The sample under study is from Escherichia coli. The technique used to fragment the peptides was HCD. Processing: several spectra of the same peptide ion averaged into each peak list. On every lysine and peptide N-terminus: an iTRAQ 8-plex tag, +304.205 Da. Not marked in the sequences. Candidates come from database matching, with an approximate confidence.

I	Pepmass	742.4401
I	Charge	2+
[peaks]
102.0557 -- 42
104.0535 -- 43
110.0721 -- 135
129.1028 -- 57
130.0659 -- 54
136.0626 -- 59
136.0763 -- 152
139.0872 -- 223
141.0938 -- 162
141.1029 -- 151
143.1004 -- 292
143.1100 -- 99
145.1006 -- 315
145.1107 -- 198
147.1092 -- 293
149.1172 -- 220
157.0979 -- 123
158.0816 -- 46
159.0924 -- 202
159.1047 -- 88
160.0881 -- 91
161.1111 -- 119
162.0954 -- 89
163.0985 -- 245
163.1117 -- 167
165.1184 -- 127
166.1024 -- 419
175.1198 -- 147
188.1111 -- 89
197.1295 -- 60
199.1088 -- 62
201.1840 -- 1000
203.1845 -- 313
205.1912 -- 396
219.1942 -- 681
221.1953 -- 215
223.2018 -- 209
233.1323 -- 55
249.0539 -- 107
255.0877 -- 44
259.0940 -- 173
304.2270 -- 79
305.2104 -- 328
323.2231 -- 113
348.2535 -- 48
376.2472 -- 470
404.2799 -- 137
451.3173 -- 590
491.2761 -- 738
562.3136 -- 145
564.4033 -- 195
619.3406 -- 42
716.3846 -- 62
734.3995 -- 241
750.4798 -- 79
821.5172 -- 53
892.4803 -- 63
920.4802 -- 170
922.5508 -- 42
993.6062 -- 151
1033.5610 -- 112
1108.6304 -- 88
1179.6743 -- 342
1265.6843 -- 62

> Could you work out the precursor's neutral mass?
Subtract 1.00728 from the m/z and multiply the result by 2: 1482.866 Da.

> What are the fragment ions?
451.32: y1
564.40: y2
750.48: y3
821.52: y4
993.61: y6
1108.63: y7
376.25: b1
491.28: b2
562.31: b3
734.40: b5
920.48: b6
1033.56: b7
716.38: b5-H2O
348.25: a1
892.48: a6
159.09: W immonium
305.21: cleaved tag

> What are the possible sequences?
  AN(deam)ATAWLK | near certain, 99%